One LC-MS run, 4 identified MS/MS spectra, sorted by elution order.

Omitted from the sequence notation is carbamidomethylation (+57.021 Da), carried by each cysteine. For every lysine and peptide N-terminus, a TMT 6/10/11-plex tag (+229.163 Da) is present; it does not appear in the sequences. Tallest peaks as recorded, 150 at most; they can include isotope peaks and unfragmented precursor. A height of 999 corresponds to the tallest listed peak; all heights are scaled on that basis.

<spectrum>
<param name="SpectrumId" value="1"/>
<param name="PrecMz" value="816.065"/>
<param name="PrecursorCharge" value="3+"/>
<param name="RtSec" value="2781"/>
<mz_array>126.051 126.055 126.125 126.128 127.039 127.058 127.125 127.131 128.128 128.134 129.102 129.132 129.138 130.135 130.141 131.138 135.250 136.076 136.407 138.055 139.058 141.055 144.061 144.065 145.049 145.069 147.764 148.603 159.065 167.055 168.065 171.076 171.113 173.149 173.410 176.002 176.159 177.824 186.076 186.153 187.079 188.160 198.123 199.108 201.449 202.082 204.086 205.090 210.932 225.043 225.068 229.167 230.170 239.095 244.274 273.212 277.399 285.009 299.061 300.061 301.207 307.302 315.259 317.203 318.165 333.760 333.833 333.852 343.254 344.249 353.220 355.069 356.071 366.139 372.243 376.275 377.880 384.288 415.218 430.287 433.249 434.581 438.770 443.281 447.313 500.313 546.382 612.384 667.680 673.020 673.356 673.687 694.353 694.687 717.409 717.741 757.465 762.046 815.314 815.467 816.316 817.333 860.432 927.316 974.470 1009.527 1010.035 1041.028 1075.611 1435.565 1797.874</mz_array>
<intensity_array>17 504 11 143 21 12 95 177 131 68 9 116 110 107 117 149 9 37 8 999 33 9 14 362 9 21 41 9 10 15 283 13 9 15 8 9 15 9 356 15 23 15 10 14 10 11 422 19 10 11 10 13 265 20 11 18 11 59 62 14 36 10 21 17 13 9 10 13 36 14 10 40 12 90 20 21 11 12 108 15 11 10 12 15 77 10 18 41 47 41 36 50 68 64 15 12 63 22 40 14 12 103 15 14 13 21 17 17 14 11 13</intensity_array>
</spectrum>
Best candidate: AAASESNNYM[+15.9949]NHVAK and O-linked sugar of composition HexNAc1Hex1 (+365.132 Da), position not fixed by the fragments (90%)
Marked peaks:
  126.125 reporter ion
  126.128 reporter ion
  127.125 reporter ion
  127.131 reporter ion
  128.128 reporter ion
  128.134 reporter ion
  129.132 reporter ion
  129.138 reporter ion
  130.135 reporter ion
  130.141 reporter ion
  131.138 reporter ion
  136.076 imm Y
  138.055 HexNAc fragment
  139.058 HexNAc fragment M+1
  144.065 HexNAc fragment
  145.069 HexNAc fragment M+1
  168.065 HexNAc-2H2O
  171.113 internal VA
  186.076 HexNAc-H2O
  187.079 HexNAc-H2O M+1
  202.082 internal SN
  204.086 HexNAc
  205.090 HexNAc M+1
  230.170 tag ion
  273.212 a1
  301.207 b1
  344.249 a2
  366.139 HexHexNAc
  372.243 b2
  376.275 y1
  430.287 y2-NH3
  443.281 b3
  447.313 y2
  546.382 y3
  694.353 Y0^3
  694.687 Y0^3 M+1
  762.046 Y1^3
  860.432 b7
  974.470 b8
  1041.028 Y0^2

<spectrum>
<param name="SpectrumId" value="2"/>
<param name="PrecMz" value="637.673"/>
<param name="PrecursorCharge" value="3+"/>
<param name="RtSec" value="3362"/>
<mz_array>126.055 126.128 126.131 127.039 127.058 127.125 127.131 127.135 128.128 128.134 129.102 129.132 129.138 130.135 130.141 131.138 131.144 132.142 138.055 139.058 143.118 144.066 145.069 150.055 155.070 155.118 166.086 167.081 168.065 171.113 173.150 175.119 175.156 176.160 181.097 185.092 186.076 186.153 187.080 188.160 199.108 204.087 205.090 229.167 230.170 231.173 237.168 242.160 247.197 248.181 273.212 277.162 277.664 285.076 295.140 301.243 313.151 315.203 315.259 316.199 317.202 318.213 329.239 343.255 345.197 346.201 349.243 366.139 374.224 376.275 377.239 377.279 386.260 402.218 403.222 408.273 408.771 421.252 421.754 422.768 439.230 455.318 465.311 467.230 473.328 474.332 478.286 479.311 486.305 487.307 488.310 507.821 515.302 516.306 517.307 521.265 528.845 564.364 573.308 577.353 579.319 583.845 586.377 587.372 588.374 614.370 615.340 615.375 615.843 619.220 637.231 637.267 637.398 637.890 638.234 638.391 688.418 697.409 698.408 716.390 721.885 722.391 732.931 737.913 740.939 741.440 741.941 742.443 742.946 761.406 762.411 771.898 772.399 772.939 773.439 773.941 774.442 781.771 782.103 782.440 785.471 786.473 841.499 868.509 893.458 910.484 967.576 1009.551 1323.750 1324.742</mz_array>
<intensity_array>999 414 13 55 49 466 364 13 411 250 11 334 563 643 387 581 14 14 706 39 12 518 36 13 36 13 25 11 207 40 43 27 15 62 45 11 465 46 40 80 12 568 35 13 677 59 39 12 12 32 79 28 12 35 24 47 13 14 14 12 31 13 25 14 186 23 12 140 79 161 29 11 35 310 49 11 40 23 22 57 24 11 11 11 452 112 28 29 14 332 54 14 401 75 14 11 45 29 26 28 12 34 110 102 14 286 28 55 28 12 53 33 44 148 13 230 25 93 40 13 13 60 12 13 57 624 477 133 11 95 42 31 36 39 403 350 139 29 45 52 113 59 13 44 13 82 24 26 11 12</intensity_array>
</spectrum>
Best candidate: DGIVM[+15.9949]PT[+365.1322]NPK (90%)
Order not fixed by the main ion series: none
Marked peaks:
  126.128 reporter ion
  126.131 reporter ion
  127.125 reporter ion
  127.131 reporter ion
  127.135 reporter ion
  128.128 reporter ion
  128.134 reporter ion
  129.132 reporter ion
  129.138 reporter ion
  130.135 reporter ion
  130.141 reporter ion
  131.138 reporter ion
  131.144 reporter ion
  132.142 reporter ion M+1
  138.055 HexNAc fragment
  139.058 HexNAc fragment M+1
  143.118 internal GI-CO
  144.066 HexNAc fragment
  145.069 HexNAc fragment M+1
  168.065 HexNAc-2H2O
  171.113 internal GI
  181.097 internal PT-H2O
  186.076 HexNAc-H2O
  187.080 HexNAc-H2O M+1
  199.108 internal PT
  204.087 HexNAc
  205.090 HexNAc M+1
  230.170 tag ion
  231.173 tag ion M+1
  237.168 y2^2
  295.140 internal PTN-H2O
  313.151 internal PTN
  317.202 a1
  345.197 b1
  346.201 b1 M+1
  366.139 HexHexNAc
  374.224 a2
  376.275 y1
  377.279 y1 M+1
  402.218 b2
  403.222 b2 M+1
  455.318 y2-H2O
  473.328 y2
  474.332 y2 M+1
  487.307 a3
  488.310 a3 M+1
  515.302 b3
  516.306 b3 M+1
  517.307 b3 M+2
  586.377 a4
  587.372 y3
  588.374 y3 M+1
  614.370 b4
  615.375 b4 M+1
  688.418 y4
  697.409 b5-CH4SO
  698.408 b5-CH4SO M+1
  761.406 b5
  762.411 b5 M+1
  773.439 Y0^2
  773.941 Y0^2 M+1
  774.442 Y0^2 M+2
  785.471 y5
  786.473 y5 M+1
  868.509 y6-CH4SO
  967.576 y7-CH4SO
  1009.551 b8-CH4SO

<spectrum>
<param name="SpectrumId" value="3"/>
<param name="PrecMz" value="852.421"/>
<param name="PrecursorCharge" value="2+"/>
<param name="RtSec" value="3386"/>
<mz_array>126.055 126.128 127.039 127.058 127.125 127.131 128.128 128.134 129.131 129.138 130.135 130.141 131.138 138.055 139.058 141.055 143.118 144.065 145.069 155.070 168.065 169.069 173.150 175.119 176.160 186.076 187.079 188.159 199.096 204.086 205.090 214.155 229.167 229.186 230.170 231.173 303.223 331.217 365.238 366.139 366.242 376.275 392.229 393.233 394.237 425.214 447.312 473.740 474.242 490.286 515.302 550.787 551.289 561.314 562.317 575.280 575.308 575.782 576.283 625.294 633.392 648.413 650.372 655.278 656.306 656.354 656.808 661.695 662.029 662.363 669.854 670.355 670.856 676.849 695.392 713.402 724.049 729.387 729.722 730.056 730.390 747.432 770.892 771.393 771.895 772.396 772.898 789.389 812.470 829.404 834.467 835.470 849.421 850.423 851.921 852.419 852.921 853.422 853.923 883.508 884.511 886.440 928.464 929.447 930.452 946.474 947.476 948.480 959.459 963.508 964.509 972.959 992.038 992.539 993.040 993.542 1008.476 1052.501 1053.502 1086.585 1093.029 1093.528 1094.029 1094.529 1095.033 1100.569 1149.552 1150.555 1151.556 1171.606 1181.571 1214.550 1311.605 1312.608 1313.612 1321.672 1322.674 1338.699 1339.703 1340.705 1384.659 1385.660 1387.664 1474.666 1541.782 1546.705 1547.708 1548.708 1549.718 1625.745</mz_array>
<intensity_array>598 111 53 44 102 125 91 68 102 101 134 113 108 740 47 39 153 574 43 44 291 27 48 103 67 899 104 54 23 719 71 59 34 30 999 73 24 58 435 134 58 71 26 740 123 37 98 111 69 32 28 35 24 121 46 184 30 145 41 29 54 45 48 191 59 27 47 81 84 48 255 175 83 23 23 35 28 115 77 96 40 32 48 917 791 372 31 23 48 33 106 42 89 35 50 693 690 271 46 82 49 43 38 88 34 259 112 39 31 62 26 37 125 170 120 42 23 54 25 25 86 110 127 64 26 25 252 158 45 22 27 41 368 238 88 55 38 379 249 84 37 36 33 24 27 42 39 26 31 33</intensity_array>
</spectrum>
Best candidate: YPPGSSQAFR and O-linked sugar of composition HexNAc1Hex1 (+365.132 Da), position not fixed by the fragments (90%)
Marked peaks:
  126.128 reporter ion
  127.125 reporter ion
  127.131 reporter ion
  128.128 reporter ion
  128.134 reporter ion
  129.131 reporter ion
  129.138 reporter ion
  130.135 reporter ion
  130.141 reporter ion
  131.138 reporter ion
  138.055 HexNAc fragment
  139.058 HexNAc fragment M+1
  144.065 HexNAc fragment
  145.069 HexNAc fragment M+1
  168.065 HexNAc-2H2O
  169.069 HexNAc-2H2O M+1
  175.119 y1
  186.076 HexNAc-H2O
  187.079 HexNAc-H2O M+1
  204.086 HexNAc
  205.090 HexNAc M+1
  230.170 tag ion
  231.173 tag ion M+1
  365.238 a1
  366.139 HexHexNAc
  366.242 a1 M+1
  393.233 b1
  394.237 b1 M+1
  425.214 y8^2
  473.740 y9^2
  474.242 y9^2 M+1
  490.286 b2
  669.854 Y0^2
  670.355 Y0^2 M+1
  670.856 Y0^2 M+2
  771.393 Y1^2
  771.895 Y1^2 M+1
  772.396 Y1^2 M+2
  772.898 Y1^2 M+3
  849.421 y8
  850.423 y8 M+1
  852.419 p^2
  852.921 p^2 M+1
  853.422 p^2 M+2
  853.923 p^2 M+3
  928.464 b7-H2O
  929.447 b7-NH3
  930.452 b7-NH3 M+1
  946.474 b7
  947.476 b7 M+1
  948.480 b7 M+2
  1338.699 Y0
  1339.703 Y0 M+1
  1340.705 Y0 M+2
  1541.782 Y1

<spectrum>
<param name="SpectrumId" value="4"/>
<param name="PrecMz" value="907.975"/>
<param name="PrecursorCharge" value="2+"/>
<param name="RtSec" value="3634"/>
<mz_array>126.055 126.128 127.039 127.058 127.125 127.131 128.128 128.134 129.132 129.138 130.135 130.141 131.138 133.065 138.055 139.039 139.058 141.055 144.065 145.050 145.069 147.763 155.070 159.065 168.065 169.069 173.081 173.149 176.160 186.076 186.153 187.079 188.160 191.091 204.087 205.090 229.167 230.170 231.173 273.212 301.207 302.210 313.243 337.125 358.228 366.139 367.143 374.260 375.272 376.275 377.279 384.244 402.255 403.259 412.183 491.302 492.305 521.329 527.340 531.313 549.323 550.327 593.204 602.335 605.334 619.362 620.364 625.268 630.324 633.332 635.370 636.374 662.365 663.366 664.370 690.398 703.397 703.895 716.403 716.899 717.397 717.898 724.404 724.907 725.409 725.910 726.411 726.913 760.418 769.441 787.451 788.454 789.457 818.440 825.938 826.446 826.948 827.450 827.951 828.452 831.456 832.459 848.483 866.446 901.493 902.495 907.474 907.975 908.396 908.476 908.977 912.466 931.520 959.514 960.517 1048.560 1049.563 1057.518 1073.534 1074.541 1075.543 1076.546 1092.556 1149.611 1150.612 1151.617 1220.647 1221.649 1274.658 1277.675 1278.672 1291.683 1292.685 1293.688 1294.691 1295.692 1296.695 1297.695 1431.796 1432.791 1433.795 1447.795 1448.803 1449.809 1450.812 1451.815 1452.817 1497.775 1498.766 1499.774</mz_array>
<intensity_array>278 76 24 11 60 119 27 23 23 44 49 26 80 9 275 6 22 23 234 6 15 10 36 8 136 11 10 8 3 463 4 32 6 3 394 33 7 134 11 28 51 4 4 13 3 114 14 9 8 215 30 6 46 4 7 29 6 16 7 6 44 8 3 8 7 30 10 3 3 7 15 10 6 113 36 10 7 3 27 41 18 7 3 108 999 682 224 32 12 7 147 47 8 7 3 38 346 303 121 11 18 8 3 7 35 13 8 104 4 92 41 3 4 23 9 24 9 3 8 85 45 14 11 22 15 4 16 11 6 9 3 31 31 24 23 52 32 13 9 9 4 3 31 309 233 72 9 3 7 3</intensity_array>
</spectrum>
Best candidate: AT[+365.1322]FNPAQDK (90%)
Order not fixed by the main ion series: none
Marked peaks:
  126.128 reporter ion
  127.125 reporter ion
  127.131 reporter ion
  128.128 reporter ion
  128.134 reporter ion
  129.132 reporter ion
  129.138 reporter ion
  130.135 reporter ion
  130.141 reporter ion
  131.138 reporter ion
  138.055 HexNAc fragment
  139.058 HexNAc fragment M+1
  144.065 HexNAc fragment
  145.069 HexNAc fragment M+1
  168.065 HexNAc-2H2O
  169.069 HexNAc-2H2O M+1
  186.076 HexNAc-H2O
  187.079 HexNAc-H2O M+1
  204.087 HexNAc
  205.090 HexNAc M+1
  230.170 tag ion
  231.173 tag ion M+1
  273.212 a1
  301.207 b1
  302.210 b1 M+1
  366.139 HexHexNAc
  367.143 HexHexNAc M+1
  376.275 y1
  377.279 y1 M+1
  402.255 b2
  403.259 b2 M+1
  412.183 internal PAQD
  491.302 y2
  492.305 y2 M+1
  521.329 a3
  549.323 b3
  550.327 b3 M+1
  619.362 y3
  620.364 y3 M+1
  635.370 a4
  636.374 a4 M+1
  663.366 b4
  664.370 b4 M+1
  690.398 y4
  725.409 Y0^2
  725.910 Y0^2 M+1
  726.411 Y0^2 M+2
  726.913 Y0^2 M+3
  760.418 b5
  787.451 y5
  788.454 y5 M+1
  789.457 y5 M+2
  826.948 Y1^2
  827.450 Y1^2 M+1
  827.951 Y1^2 M+2
  828.452 Y1^2 M+3
  831.456 b6
  832.459 b6 M+1
  901.493 y6
  902.495 y6 M+1
  907.975 p^2
  908.476 p^2 M+1
  908.977 p^2 M+2
  931.520 a7
  959.514 b7
  960.517 b7 M+1
  1048.560 y7
  1049.563 y7 M+1
  1074.541 b8
  1075.543 b8 M+1
  1076.546 b8 M+2
  1149.611 y8
  1150.612 y8 M+1
  1151.617 y8 M+2
  1449.809 Y0
  1450.812 Y0 M+1
  1451.815 Y0 M+2
  1452.817 Y0 M+3

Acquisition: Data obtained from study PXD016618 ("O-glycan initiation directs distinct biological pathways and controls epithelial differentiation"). This sample is of Homo sapiens origin. The sample: run type: fraction series; strain: HaCaT; material: keratinocyte cell line; extract: Jacalin lectin enriched desialylated O-glycopeptides; method: TMT10plex, Orbitrap Fusion, HCD/ETD; mixed conditions: wild type, GALNT1 knockout, GALNT2 knockout, GALNT3 knockout (three clones each); fraction: high pH fraction 4. Proteolytic enzyme: trypsin.